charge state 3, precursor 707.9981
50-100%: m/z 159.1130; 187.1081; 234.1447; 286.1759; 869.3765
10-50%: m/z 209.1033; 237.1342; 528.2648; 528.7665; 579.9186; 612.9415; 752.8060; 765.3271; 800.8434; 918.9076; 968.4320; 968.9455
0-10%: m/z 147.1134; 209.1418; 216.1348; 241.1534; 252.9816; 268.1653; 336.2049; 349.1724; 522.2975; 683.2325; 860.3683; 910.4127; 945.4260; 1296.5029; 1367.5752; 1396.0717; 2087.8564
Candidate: SVVVHADEDDLGRGGHEDSK
Conf.: 90%
Mods: none
Elemental formula: C86H136N28O35
Mass error: +0.1 ppm
Share of listed intensity explained: 75%
Bonds covered: 9 of 19
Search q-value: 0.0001
Protein: Superoxide dismutase [Cu-Zn] (NEMVEDRAFT_v1g165732, A7S2P2)
Organism: Nematostella vectensis
Precursor neutral mass: 2120.972 Da
Peak labels: 187.1081 is b(2); 159.1130 is a(2); 286.1759 is b(3); 869.3765 is y(16)²⁺; 234.1447 is y(2); 800.8434 is y(15)²⁺; 918.9076 is y(17)²⁺; 765.3271 is y(14)²⁺; 612.9415 is y(17)³⁺; 237.1342 is int VH; 209.1033 is int HA; 968.4320 is y(18)²⁺; 528.2648 is y(10)²⁺; 147.1134 is y(1); 349.1724 is y(3); 216.1348 is y(2)-H2O; 336.2049 is int VVH; 268.1653 is b(3)-H2O; 860.3683 is y(16)-H2O²⁺; 522.2975 is b(5); 209.1418 is int VH-CO

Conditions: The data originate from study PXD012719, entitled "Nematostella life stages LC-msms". Sample organism: Nematostella vectensis. Digestion was done with trypsin. Instrument and fragmentation method: Q Exactive, HCD.